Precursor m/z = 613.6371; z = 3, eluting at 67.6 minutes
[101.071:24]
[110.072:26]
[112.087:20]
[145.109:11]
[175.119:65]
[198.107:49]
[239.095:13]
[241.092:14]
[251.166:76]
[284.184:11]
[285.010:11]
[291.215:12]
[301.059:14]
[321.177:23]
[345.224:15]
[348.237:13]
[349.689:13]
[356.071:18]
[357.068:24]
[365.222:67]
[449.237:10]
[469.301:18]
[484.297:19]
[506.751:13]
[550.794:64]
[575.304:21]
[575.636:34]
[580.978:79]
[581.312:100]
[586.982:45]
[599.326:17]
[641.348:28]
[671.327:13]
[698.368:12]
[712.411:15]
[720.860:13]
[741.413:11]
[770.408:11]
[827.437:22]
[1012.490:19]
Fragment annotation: 175.119 is y1+ +R | 345.224 is y3+ +GL | 251.166 is y4++ +R | 365.222 is y6++ +LD | 550.794 is y10++ | 484.297 is y4-NH3+ | 599.326 is y5-NH3+ | 712.411 is y6-NH3+ | 827.437 is y7-NH3+ | 671.327 is y13-H3PO4++ | 720.860 is y14-H3PO4++ | 469.301 is b3-H3PO4+ | 641.348 is b5-H3PO4+ | 321.177 is b5-H3PO4++ | 698.368 is b6-H3PO4+ | 349.689 is b6-H3PO4++ | 449.237 is b8-H3PO4++ | 1012.490 is b9-H3PO4+ | 506.751 is b9-H3PO4++ | 580.978 is parent-H3PO4+++ | 101.071 is immonium Q | 112.087 is immonium R-NH3 | 145.109 is tag ion | 581.312 is parent-H3PO4+++ isotope
Best candidate: [+144.1021]-RVS[+79.9663]GDGAQDLDRGLR
Match confidence: 99%
Alternatives: nothing close
Mods: an iTRAQ 4-plex tag on the N-terminus and phosphorylation on S3
Monoisotopic mass: 1837.8918 Da
Error: -1.3 ppm
Intensity explained: 70%
Protein: Insulin receptor substrate 2 (Irs2, P81122)
Protein positions: 554-568
Precursor neutral mass: 1837.889 Da
Residues the ladder does not order: R1-D5, G6-D9, L10-D11, G13-L14

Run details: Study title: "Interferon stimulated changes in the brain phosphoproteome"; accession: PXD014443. The biological material was derived from Mus musculus. Conditions of this sample: material: primary astrocytes; extract: singly phosphorylated peptides; fraction: 2. Digestion: trypsin. Recorded on Q Exactive.